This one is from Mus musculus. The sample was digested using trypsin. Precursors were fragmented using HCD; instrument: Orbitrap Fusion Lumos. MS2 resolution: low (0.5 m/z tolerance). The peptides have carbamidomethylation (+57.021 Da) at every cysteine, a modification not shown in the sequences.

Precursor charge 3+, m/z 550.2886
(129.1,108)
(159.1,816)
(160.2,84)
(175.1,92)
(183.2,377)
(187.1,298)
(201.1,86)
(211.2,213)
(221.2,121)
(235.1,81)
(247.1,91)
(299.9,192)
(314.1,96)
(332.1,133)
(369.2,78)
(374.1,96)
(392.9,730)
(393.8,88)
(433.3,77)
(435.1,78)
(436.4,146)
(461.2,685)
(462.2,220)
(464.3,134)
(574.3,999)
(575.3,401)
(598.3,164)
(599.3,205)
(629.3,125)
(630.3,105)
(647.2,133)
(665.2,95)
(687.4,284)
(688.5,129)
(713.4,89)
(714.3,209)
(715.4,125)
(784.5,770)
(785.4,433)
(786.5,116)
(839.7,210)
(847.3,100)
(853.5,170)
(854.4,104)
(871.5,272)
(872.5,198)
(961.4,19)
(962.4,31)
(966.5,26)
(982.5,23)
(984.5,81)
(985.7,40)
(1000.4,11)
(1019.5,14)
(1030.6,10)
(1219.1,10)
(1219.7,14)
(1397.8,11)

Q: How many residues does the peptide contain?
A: 15 amino acid residues.

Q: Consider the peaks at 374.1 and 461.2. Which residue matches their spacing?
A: The peaks are 87.1 apart, matching serine (S) with residue mass 87.0.

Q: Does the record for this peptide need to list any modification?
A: No, none to report.

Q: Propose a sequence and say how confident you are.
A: SVEDSFLSPIISQAR
Confidence in the match: very high, 99%
Alternative assignments: none close

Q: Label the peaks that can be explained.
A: 175.1 [y1 +R], 374.1 [y3 +QA], 461.2 [y4 +S], 574.3 [y5 +I], 687.4 [y6 +I], 784.5 [y7 +P], 392.9 [y7++], 871.5 [y8 +S], 436.4 [y8++], 984.5 [y9 +L], 187.1 [b2 +SV], 665.2 [b6], 433.3 [b8++ +LS], 962.4 [b9 +P], 853.5 [y8-H2O], 966.5 [y9-H2O], 647.2 [b6-H2O], 629.3 [b12-H2O++], 159.1 [a2], 462.2 [y4 iso1], 575.3 [y5 iso1], 688.5 [y6 iso1], 785.4 [y7 iso1], 854.4 [y8-H2O iso1], 985.7 [y9 iso1]

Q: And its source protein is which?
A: Tau-tubulin kinase 2 (Ttbk2, Q3UVR3), residues 1034 to 1048.

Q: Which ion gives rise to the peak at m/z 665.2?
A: m/z 665.2 is identified as b6, representing the first 6 residues (SVEDSF), charge 1+.

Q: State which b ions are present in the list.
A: b2, b6, b8 and b9.

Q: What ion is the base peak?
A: m/z 574.3 is assigned as y5, that is, the last 5 residues (ISQAR), charge 1+.